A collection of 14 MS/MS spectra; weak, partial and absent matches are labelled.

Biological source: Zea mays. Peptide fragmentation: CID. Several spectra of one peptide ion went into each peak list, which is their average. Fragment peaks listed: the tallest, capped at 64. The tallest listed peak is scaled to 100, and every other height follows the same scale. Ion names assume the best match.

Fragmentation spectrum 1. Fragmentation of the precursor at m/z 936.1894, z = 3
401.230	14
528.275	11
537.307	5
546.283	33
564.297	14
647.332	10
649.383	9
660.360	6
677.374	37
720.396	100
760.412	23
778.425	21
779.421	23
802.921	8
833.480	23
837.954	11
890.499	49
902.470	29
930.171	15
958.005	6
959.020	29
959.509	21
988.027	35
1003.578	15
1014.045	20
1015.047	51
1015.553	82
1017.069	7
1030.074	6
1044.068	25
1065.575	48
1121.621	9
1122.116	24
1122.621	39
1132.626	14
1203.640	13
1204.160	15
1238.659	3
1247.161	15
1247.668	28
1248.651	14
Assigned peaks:
720.396 → y(6)
833.480 → y(7)
890.499 → y(8)
1003.578 → y(9)
1132.626 → y(10)
1015.047 → y(18)++
1065.575 → y(19)++
1122.116 → y(20)++
1203.640 → y(21)++
1247.161 → y(22)++
401.230 → b(4)
564.297 → b(5)
677.374 → b(6)
778.425 → b(7)
837.954 → b(15)++
902.470 → b(16)++
959.020 → b(17)++
1044.068 → b(19)++
958.005 → y(17)-NH3++
1238.659 → y(22)-NH3++
546.283 → b(5)-H2O
760.412 → b(7)-H2O
779.421 → b(14)-H2O++
649.383 → a(6)
930.171 → precursor-H2O+++
959.509 → b(17)++ M+1
1015.553 → y(18)++ M+1
1122.621 → y(20)++ M+1
1204.160 → y(21)++ M+1
1247.668 → y(22)++ M+1
Top hit: LSLSYLTPLSLRC[Carbamidomethyl]AVELGIPTAIYR [90%]
Elemental formula: C128H212N32O36S
Intensity explained: 86%
Cleavages seen: 10 of 24

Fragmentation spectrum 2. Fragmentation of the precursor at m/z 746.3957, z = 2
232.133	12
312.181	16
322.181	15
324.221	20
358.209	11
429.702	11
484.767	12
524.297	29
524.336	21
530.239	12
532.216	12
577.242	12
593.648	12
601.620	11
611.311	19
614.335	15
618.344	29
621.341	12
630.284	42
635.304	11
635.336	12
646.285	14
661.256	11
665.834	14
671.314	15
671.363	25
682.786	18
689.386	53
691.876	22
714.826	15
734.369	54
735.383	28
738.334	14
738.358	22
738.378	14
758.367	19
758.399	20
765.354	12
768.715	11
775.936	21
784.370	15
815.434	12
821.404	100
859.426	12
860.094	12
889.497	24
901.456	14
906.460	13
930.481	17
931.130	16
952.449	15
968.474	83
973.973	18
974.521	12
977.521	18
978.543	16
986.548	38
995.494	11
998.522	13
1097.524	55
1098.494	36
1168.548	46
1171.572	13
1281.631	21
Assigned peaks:
322.181 → y(2)
734.369 → y(6)
821.404 → y(7)
968.474 → y(8)
1097.524 → y(9)
1168.548 → y(10)
1281.631 → y(11)
324.221 → b(3)
524.297 → b(5)
671.363 → b(6)
758.399 → b(7)
735.383 → y(6) M+1
Top hit: PIIAEFSPVTDFR [99%]
Elemental formula: C70H106N16O20
Intensity explained: 36%
Cleavages seen: 7 of 12

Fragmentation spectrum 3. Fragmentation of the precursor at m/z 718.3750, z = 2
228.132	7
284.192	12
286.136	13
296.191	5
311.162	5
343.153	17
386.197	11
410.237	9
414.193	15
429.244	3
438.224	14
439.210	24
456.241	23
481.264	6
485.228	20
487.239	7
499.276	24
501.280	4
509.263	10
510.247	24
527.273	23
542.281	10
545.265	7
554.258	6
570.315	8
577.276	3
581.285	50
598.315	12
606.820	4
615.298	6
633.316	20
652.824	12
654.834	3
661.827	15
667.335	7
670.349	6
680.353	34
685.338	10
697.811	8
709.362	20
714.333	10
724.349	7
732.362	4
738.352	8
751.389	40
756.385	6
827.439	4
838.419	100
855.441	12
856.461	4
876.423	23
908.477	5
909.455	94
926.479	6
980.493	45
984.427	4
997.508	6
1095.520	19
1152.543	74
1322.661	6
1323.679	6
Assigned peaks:
439.210 → y(3)
510.247 → y(4)
581.285 → y(5)
680.353 → y(6)
751.389 → y(7)
838.419 → y(8)
909.455 → y(9)
980.493 → y(10)
1095.520 → y(11)
1152.543 → y(12)
633.316 → y(13)++
1322.661 → y(14)
661.827 → y(14)++
284.192 → b(3)
456.241 → b(5)
527.273 → b(6)
598.315 → b(7)
685.338 → b(8)
756.385 → b(9)
855.441 → b(10)
926.479 → b(11)
997.508 → b(12)
652.824 → y(14)-H2O++
438.224 → b(5)-H2O
509.263 → b(6)-H2O
667.335 → b(8)-H2O
738.352 → b(9)-H2O
908.477 → b(11)-H2O
499.276 → a(6)
570.315 → a(7)
709.362 → precursor-H2O++
228.132 → GLG internal
286.136 → LGD internal
343.153 → GLGD internal
1323.679 → y(14) M+1
Top hit: LGLGDAASAVAAYEK [99%]
Elemental formula: C63H102N16O22
Intensity explained: 81%
Cleavages seen: 12 of 14

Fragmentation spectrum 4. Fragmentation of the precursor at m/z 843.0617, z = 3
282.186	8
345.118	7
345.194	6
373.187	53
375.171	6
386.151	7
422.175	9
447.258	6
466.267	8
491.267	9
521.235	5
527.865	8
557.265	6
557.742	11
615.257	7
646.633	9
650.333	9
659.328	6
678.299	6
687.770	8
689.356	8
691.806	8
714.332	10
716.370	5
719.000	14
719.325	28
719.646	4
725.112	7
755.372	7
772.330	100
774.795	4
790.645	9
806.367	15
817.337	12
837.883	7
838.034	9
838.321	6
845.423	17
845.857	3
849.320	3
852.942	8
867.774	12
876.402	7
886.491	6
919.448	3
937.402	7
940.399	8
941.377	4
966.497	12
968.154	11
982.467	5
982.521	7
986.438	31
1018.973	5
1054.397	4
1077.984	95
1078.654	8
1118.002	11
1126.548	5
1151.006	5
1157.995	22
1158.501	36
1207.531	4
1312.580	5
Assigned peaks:
678.299 → y(5)
838.321 → y(6)
1054.397 → y(8)
937.402 → y(15)++
1077.984 → y(18)++
719.000 → y(18)+++
1157.995 → y(19)++
772.330 → y(19)+++
1207.531 → y(20)++
373.187 → b(3)
557.265 → b(5)
755.372 → b(7)
1126.548 → b(10)
845.423 → b(15)++
1118.002 → b(19)-NH3++
345.194 → a(3)
345.118 → C[Carbamidomethyl]PS internal
719.325 → y(18)+++ M+1
1158.501 → y(19)++ M+1
Top hit: LVC[Carbamidomethyl]PSPTSQRPHLDTC[Carbamidomethyl]WSEEK [99%]
Elemental formula: C107H167N31O36S2
Intensity explained: 55%
Cleavages seen: 10 of 20

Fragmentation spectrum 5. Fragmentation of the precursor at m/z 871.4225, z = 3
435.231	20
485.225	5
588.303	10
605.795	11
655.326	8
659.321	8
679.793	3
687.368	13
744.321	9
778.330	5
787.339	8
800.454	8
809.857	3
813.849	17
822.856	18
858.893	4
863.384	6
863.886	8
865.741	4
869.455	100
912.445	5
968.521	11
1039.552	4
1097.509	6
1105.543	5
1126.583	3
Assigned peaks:
659.321 → y(6)
869.455 → y(8)
435.231 → y(8)++
968.521 → y(9)
1039.552 → y(10)
1126.583 → y(11)
679.793 → b(12)++
787.339 → b(14)++
822.856 → b(15)++
778.330 → b(14)-H2O++
813.849 → b(15)-H2O++
863.384 → b(16)-H2O++
865.741 → precursor-NH3+++
863.886 → b(16)-H2O++ M+1
Top hit: MSNASGC[Carbamidomethyl]THLWLQSAVPLGC[Carbamidomethyl]VPAR [90%]
Elemental formula: C111H178N34O33S3
Intensity explained: 71%
Cleavages seen: 6 of 23

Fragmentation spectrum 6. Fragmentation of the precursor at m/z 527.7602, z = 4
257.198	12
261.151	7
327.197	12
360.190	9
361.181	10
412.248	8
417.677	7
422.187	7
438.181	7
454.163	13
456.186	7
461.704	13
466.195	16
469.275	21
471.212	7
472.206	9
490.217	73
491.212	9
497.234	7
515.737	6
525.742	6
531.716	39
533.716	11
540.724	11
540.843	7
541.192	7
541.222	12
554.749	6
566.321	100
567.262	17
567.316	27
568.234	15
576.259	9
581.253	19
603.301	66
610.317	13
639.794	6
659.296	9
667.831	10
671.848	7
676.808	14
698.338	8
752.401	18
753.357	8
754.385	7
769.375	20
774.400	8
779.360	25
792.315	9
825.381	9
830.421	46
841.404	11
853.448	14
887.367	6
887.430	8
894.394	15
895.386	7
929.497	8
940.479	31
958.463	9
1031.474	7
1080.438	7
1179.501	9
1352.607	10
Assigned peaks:
361.181 → y(3)
490.217 → y(4)
603.301 → y(5)
830.421 → y(7)
929.497 → y(8)
1080.438 → b(11)
540.724 → b(11)++
1179.501 → b(12)
639.794 → b(13)++
753.357 → b(15)++
472.206 → y(4)-H2O
531.716 → b(11)-H2O++
581.253 → b(12)-H2O++
659.296 → b(14)-H2O++
894.394 → b(18)-NH3++
958.463 → b(19)-H2O++
327.197 → VGK[Acetyl] internal
491.212 → y(4) M+1
541.222 → b(11)++ M+1
Top hit: MSGGDHIHSGTVVGK[Acetyl]LEGER [90%]
Elemental formula: C87H142N28O31S
Intensity explained: 39%
Cleavages seen: 6 of 19

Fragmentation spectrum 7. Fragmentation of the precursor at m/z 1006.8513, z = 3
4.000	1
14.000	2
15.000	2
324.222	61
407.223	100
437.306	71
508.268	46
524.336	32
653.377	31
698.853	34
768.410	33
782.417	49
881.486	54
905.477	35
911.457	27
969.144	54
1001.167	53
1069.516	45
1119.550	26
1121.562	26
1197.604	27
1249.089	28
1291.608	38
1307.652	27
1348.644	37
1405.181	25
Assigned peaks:
407.223 → y(3)
508.268 → y(4)
768.410 → y(6)
905.477 → y(7)
911.457 → y(15)++
1069.516 → y(18)++
1291.608 → y(22)++
969.144 → y(25)+++
324.222 → b(3)
437.306 → b(4)
524.336 → b(5)
653.377 → b(6)
782.417 → b(7)
881.486 → b(8)
1197.604 → b(11)
1307.652 → b(12)-H2O
1001.167 → precursor-NH3+++
Top hit: LPLLSEEVC[Carbamidomethyl]GVQALQNFSQHFLTPYK [75%] or PLLLSEEVC[Carbamidomethyl]GVQALQNFSQHFLTPYK [10%]

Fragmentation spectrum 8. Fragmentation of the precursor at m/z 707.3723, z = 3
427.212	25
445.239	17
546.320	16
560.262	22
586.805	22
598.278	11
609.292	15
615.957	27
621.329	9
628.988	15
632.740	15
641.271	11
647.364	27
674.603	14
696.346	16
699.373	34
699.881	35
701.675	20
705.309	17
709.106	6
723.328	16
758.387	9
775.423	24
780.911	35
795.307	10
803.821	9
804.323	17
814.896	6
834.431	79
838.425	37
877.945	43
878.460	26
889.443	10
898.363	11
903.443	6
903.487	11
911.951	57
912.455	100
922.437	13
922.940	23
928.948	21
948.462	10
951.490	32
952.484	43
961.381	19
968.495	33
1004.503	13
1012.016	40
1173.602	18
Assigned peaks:
546.320 → y(6)
647.364 → y(7)
775.423 → y(8)
903.487 → y(9)
1004.503 → y(10)
586.805 → y(12)++
699.373 → y(14)++
780.911 → y(15)++
838.425 → y(16)++
911.951 → y(17)++
968.495 → y(18)++
1012.016 → y(19)++
445.239 → b(4)
560.262 → b(5)
723.328 → b(6)
948.462 → b(8)
609.292 → b(11)++
758.387 → y(8)-NH3
903.443 → y(17)-NH3++
705.309 → b(6)-H2O
814.896 → b(15)-NH3++
928.948 → b(18)-H2O++
701.675 → precursor-NH3+++
699.881 → y(14)++ M+1
912.455 → y(17)++ M+1
Top hit: PSLFDYPKPATQQTAAASVK [99%]
Elemental formula: C96H150N24O30
Intensity explained: 56%
Cleavages seen: 12 of 19

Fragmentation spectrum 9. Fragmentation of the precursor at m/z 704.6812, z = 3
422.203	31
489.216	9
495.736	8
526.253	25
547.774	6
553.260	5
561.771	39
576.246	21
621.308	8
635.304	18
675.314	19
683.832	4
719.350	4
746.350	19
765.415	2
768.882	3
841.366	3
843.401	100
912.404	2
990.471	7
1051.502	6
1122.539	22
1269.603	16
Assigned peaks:
489.216 → y(4)
576.246 → y(5)
675.314 → y(6)
746.350 → y(7)
843.401 → y(8)
422.203 → y(8)++
990.471 → y(9)
495.736 → y(9)++
765.415 → b(7)
1051.502 → b(10)
526.253 → b(10)++
1122.539 → b(11)
561.771 → b(11)++
1269.603 → b(12)
635.304 → b(12)++
683.832 → b(13)++
719.350 → b(14)++
768.882 → b(15)++
553.260 → b(11)-NH3++
Top hit: PLTRPEAGNDAFPAVSPC[Carbamidomethyl]GR [90%]
Elemental formula: C90H142N28O29S
Intensity explained: 95%
Cleavages seen: 8 of 19

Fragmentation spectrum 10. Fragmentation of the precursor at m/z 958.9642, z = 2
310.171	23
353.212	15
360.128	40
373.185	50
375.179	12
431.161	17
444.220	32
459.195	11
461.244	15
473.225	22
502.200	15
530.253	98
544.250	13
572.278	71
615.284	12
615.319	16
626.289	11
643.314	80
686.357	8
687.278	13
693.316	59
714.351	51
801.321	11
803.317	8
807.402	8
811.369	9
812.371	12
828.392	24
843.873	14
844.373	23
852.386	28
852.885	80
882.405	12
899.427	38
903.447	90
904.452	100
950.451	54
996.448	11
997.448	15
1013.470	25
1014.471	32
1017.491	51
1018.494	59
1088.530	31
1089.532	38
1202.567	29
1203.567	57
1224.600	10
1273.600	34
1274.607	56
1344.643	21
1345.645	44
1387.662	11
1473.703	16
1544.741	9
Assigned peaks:
310.171 → y(2)
473.225 → y(3)
530.253 → y(4)
693.316 → y(5)
903.447 → y(7)
1018.494 → y(8)
1089.532 → y(9)
1203.567 → y(10)
1274.607 → y(11)
1345.645 → y(12)
1473.703 → y(13)
1544.741 → y(14)
852.885 → y(15)++
373.185 → b(3)
444.220 → b(4)
572.278 → b(5)
643.314 → b(6)
714.351 → b(7)
828.392 → b(8)
899.427 → b(9)
1014.471 → b(10)
1224.600 → b(12)
1387.662 → b(13)
844.373 → y(15)-NH3++
626.289 → b(6)-NH3
811.369 → b(8)-NH3
882.405 → b(9)-NH3
996.448 → b(10)-H2O
997.448 → b(10)-NH3
615.319 → a(6)
686.357 → a(7)
950.451 → precursor-NH3++
360.128 → C[Carbamidomethyl]AQ internal
431.161 → C[Carbamidomethyl]AQA internal
459.195 → VC[Carbamidomethyl]AQ internal
904.452 → y(7) M+1
Top hit: LVC[Carbamidomethyl]AQAANAN[Deamidated]PLYGYYK [99%]
Elemental formula: C87H129N21O26S
Intensity explained: 79%
Cleavages seen: 13 of 16

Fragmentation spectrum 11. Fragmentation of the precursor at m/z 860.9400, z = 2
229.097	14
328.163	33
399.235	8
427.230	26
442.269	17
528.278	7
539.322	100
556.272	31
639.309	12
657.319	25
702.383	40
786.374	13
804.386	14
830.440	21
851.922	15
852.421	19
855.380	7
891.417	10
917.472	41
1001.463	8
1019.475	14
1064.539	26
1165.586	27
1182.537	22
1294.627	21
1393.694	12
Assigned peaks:
442.269 → y(4)
539.322 → y(5)
702.383 → y(6)
830.440 → y(7)
917.472 → y(8)
1064.539 → y(9)
1165.586 → y(10)
1294.627 → y(11)
1393.694 → y(12)
229.097 → b(2)
328.163 → b(3)
427.230 → b(4)
556.272 → b(5)
657.319 → b(6)
804.386 → b(7)
891.417 → b(8)
1019.475 → b(9)
1182.537 → b(10)
639.309 → b(6)-H2O
786.374 → b(7)-H2O
1001.463 → b(9)-H2O
399.235 → a(4)
528.278 → a(5)
851.922 → precursor-H2O++
852.421 → precursor-NH3++
Top hit: PMVVETFSQYPPLGR [99%]
Elemental formula: C79H121N19O22S
Intensity explained: 99%
Cleavages seen: 10 of 14

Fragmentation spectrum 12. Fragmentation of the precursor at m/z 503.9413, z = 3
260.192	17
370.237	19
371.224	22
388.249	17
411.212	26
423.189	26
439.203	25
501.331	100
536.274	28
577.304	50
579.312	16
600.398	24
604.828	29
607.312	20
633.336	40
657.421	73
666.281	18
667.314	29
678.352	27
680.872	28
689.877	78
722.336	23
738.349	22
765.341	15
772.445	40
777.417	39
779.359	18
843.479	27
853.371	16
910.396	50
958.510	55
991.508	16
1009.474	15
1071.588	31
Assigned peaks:
260.192 → y(2)
388.249 → y(3)
501.331 → y(4)
600.398 → y(5)
657.421 → y(6)
772.445 → y(7)
843.479 → y(8)
958.510 → y(9)
1071.588 → y(10)
604.828 → y(11)++
633.336 → y(12)++
689.877 → y(13)++
439.203 → b(4)
667.314 → b(6)
738.349 → b(7)
853.371 → b(8)
910.396 → b(9)
370.237 → y(3)-H2O
371.224 → y(3)-NH3
680.872 → y(13)-H2O++
411.212 → a(4)
423.189 → GHID internal
Top hit: MLGHIDADGVLQLK [99%]
Elemental formula: C66H112N18O20S
Intensity explained: 74%
Cleavages seen: 12 of 13

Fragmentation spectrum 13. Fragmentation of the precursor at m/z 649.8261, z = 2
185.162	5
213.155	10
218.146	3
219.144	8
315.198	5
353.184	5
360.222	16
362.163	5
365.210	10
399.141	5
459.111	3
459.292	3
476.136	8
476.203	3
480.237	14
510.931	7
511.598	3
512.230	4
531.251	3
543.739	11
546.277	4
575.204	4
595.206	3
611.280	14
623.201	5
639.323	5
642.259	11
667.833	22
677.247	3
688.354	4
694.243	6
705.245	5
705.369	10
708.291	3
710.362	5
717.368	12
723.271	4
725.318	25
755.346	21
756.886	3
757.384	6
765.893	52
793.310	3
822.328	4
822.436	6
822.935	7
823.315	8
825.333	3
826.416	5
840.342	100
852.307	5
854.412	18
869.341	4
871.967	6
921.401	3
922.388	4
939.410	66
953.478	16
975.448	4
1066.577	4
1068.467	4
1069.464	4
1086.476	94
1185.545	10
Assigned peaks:
218.146 → y(2)
365.210 → y(3)
480.237 → y(4)
611.280 → y(5)
725.318 → y(6)
840.342 → y(7)
939.410 → y(8)
1086.476 → y(9)
543.739 → y(9)++
1185.545 → y(10)
213.155 → b(2)
360.222 → b(3)
459.292 → b(4)
688.354 → b(6)
708.291 → y(6)-NH3
822.328 → y(7)-H2O
823.315 → y(7)-NH3
921.401 → y(8)-H2O
922.388 → y(8)-NH3
1068.467 → y(9)-H2O
1069.464 → y(9)-NH3
185.162 → a(2)
362.163 → FVD internal
476.136 → DNMD internal
476.203 → FVDN internal
Top hit: LVFVDNMDFAK [99%]
Elemental formula: C60H91N13O17S
Intensity explained: 58%
Cleavages seen: 9 of 10

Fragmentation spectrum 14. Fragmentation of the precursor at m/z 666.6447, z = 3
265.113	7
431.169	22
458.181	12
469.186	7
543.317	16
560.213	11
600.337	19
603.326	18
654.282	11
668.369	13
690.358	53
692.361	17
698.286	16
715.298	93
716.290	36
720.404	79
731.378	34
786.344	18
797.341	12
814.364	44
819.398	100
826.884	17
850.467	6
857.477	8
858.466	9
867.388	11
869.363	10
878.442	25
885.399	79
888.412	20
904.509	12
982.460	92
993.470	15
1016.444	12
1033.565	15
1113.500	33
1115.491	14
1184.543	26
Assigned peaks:
603.326 → y(5)
690.358 → y(6)
819.398 → y(7)
982.460 → y(8)
1113.500 → y(9)
1184.543 → y(10)
826.884 → y(15)++
715.298 → b(7)
814.364 → b(8)
885.399 → b(9)
1016.444 → b(10)
797.341 → b(8)-NH3
867.388 → b(9)-H2O
431.169 → SDDI internal
716.290 → b(7) M+1
Top hit: MVDPNTGVAMYESDDIIK [90%]
Elemental formula: C85H136N20O31S2
Intensity explained: 62%
Cleavages seen: 8 of 17